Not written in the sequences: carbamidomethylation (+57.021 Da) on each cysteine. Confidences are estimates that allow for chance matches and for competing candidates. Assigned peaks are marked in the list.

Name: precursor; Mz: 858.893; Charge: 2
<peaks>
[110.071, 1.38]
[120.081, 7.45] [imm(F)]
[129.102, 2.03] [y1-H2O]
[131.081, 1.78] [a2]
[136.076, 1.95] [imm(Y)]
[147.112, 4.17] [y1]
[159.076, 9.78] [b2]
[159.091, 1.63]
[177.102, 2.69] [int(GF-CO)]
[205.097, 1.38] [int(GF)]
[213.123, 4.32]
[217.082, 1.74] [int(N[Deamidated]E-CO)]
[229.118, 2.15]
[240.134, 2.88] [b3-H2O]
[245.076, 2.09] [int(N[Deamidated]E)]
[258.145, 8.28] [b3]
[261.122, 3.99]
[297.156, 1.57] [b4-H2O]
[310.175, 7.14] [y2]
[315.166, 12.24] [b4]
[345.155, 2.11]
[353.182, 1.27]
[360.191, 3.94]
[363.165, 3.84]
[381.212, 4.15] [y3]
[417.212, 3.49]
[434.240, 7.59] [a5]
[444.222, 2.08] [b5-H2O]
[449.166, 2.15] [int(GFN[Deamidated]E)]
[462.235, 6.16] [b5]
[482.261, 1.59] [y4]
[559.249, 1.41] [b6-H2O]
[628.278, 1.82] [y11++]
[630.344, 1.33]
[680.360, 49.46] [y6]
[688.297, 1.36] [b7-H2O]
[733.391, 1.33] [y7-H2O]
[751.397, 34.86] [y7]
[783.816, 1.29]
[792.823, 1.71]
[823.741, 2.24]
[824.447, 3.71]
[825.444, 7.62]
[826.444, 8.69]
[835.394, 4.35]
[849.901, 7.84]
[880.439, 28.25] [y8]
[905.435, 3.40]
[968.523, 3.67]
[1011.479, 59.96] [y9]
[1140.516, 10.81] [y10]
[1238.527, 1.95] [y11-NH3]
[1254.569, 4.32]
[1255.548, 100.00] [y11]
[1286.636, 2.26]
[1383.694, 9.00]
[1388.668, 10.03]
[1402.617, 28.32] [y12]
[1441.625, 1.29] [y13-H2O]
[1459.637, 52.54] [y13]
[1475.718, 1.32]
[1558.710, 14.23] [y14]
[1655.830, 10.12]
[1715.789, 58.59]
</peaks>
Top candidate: SAVGFN[Deamidated]EMEAPTTAYK
Posterior probability: 99%
Mods: deamidation on N6; Share of listed intensity explained: 74%; Cleavages seen: 13 of 15; Neutral mass: 1715.771 Da

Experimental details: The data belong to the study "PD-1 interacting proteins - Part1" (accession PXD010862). The material is from Mus musculus. Sample details: material: CD4+ effector T cells; extract: Strep-Tactin affinity purification of PD-1 complexes. Digest: trypsin. The data come from Orbitrap Fusion Lumos. Fragments with a clear isotope pattern were recalculated as singly charged ions.